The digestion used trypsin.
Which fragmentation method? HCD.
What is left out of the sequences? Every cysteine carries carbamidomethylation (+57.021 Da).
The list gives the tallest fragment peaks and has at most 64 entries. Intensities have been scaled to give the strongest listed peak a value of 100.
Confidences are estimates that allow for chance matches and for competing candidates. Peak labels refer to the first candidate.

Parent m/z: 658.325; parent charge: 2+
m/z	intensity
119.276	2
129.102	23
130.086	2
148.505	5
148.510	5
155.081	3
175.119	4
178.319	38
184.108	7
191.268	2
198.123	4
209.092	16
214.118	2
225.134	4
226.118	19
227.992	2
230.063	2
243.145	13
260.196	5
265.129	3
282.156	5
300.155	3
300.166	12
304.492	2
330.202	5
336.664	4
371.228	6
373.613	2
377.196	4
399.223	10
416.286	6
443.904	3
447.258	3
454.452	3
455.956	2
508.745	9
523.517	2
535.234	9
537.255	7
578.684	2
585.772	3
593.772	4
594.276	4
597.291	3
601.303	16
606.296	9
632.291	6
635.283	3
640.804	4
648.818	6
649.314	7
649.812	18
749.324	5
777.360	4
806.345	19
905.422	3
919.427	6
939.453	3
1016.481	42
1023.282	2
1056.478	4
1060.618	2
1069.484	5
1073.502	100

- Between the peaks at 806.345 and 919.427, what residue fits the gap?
  Here the gap is 113.082, a match for leucine or isoleucine (L/I) with its residue mass of 113.084.

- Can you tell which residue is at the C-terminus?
  Residue: arginine (R).

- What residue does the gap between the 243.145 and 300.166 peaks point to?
  The interval measures 57.021 and matches glycine (G), residue mass 57.021.

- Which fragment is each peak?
  * 175.119 = y1
* 377.196 = y3
* 635.283 = y5
* 749.324 = y6
* 806.345 = y7
* 919.427 = y8
* 1016.481 = y9
* 508.745 = y9²⁺
* 1073.502 = y10
* 537.255 = y10²⁺
* 601.303 = y11²⁺
* 243.145 = b2
* 300.166 = b3
* 939.453 = b9
* 1056.478 = y10-NH3
* 225.134 = b2-H2O
* 226.118 = b2-NH3
* 282.156 = b3-H2O
* 649.314 = precursor-H2O²⁺
* 649.812 = precursor-NH3²⁺
* 155.081 = GP internal

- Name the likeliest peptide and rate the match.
  NKGPLGNEEMAR
P(correct): 99%

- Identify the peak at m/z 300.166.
  Peak at m/z 300.166, assigned b3: the first 3 residues (NKG), charge 1+.